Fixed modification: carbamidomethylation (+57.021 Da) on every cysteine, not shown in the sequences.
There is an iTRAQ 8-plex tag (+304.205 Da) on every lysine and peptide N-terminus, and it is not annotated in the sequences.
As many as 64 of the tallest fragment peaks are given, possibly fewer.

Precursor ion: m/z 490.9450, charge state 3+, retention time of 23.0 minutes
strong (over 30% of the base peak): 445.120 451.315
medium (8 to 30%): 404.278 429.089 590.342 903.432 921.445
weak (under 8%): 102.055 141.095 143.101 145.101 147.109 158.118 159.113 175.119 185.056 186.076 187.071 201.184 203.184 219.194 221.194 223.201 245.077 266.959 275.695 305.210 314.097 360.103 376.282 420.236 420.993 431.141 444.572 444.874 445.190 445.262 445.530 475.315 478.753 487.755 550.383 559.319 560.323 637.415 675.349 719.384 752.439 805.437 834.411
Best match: VADEDSVK [0.99]
Mods: only the fixed ones | Molecular formula: C49[13C]14H107N15[15N]2O22 | Calculated mass: 1469.8187 Da | Precursor error: -3.8 ppm | From protein: Terminal nucleotidyltransferase 4B (Tent4b, A0ABK0LJG4) | Position in protein: 284-291 | Precursor neutral mass: 1469.813 Da | Order taken from the database: none
Peak annotations:
ion	m/z
imm. E	102.055
internal-AD	187.071
internal-DE	245.077
y2 2+	275.695
cleaved tag	305.210
internal-DED	360.103
a1	376.282
b1	404.278
internal-ADED	431.141
y1	451.315
b2	475.315
y2	550.383
b3	590.342
y3	637.415
b4	719.384
y4	752.439
b5	834.411
b6-H2O	903.432
b6	921.445

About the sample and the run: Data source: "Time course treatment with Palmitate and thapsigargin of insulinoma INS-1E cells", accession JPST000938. Organism: Rattus rattus. The proteins underwent trypsin digestion. Acquired on LTQ Orbitrap Velos with HCD.